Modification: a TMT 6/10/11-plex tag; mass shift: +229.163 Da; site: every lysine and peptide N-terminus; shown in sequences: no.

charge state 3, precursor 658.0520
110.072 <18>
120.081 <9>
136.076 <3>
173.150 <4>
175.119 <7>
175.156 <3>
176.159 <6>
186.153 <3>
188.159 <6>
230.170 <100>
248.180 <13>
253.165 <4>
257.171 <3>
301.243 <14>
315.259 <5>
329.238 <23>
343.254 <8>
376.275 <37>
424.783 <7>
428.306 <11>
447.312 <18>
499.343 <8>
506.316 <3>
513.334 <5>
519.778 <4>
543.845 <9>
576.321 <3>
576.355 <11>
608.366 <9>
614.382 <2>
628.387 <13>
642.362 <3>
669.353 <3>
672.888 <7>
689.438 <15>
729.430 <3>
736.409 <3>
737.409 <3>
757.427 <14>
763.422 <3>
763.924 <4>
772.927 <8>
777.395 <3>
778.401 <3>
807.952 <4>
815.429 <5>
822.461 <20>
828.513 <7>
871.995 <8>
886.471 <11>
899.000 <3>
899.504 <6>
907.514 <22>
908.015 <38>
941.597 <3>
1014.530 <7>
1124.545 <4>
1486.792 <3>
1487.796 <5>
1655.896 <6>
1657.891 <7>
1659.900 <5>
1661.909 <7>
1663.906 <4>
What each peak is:
  376.275 y1 +K
  447.312 y2 +A
  576.355 y3 +E
  689.438 y4 +L
  543.845 y7^2 +QLR
  608.366 y8^2 +E
  672.888 y9^2 +E
  737.409 y10^2 +E
  772.927 y11^2 +A
  822.461 y12^2 +V
  329.238 b1 +V
  428.306 b2 +V
  499.343 b3 +A
  628.387 b4 +E
  757.427 b5 +E
  886.471 b6 +E
  1014.530 b7 +Q
  642.362 b9^2 +LR
  763.422 b11^2 +LE
  828.513 y5-NH3
  941.597 y6-NH3
  763.924 y11-H2O^2
  301.243 a1
  729.430 a5
  230.170 cleaved tag
Likeliest peptide: VVAEEEQLRLEAK [0.99]
Explained intensity: 59%
Protein: Ryanodine receptor 1 (RYR1, A0A3Q2ID92)
Position in protein: 3373-3385
Taxon: Equus caballus
Observed mass: 1971.134 Da
Residues whose order the peaks leave open: L8-R9

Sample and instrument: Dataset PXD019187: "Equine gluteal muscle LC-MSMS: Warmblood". The biological material was derived from Equus caballus. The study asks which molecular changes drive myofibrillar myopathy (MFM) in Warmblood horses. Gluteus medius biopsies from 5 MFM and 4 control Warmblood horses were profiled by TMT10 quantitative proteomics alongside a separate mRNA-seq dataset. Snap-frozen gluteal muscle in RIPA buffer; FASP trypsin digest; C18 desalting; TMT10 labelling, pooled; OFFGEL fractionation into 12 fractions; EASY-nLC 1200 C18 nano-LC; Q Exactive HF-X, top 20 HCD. Sample details: strain: Warmblood; material: gluteus medius muscle; mixed groups: myofibrillar myopathy and control horses in one TMT10 set; extract: RIPA buffer protein extract, tryptic peptides. Digestion was done with trypsin.